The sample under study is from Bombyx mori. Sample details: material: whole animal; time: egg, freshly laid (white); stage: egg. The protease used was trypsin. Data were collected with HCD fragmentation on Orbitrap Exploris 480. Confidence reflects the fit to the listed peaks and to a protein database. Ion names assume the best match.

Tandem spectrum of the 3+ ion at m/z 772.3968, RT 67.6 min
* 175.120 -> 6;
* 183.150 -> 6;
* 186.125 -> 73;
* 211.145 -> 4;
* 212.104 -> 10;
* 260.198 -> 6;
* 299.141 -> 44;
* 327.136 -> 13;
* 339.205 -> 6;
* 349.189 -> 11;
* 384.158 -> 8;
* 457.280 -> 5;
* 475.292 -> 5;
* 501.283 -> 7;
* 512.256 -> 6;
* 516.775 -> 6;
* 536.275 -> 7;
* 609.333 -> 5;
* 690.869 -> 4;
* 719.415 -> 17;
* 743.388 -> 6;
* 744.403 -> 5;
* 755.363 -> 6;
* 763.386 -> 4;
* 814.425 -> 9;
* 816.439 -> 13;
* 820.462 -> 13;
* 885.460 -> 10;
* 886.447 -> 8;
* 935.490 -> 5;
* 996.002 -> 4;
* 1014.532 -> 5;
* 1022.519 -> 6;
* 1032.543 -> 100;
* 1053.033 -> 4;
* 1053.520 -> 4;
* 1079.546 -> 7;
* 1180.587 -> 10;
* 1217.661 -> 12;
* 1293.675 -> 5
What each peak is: 175.120 (y1+) | 501.283 (y4+) | 743.388 (y6+) | 814.425 (y7+) | 885.460 (y8+) | 1079.546 (y10+) | 1180.587 (y11+) | 816.439 (y15++) | 996.002 (y18++) | 1053.033 (y19++) | 211.145 (b2+) | 1022.519 (b9+) | 1293.675 (b12+) | 183.150 (a2+)
Best match: LPNTEEPLQITGHAANQPQTR
Chance of being right: 99%
Modifications: none; Formula: C98H159N31O34; Bond coverage: 12 of 20; Peptide ends: one end was not made by the enzyme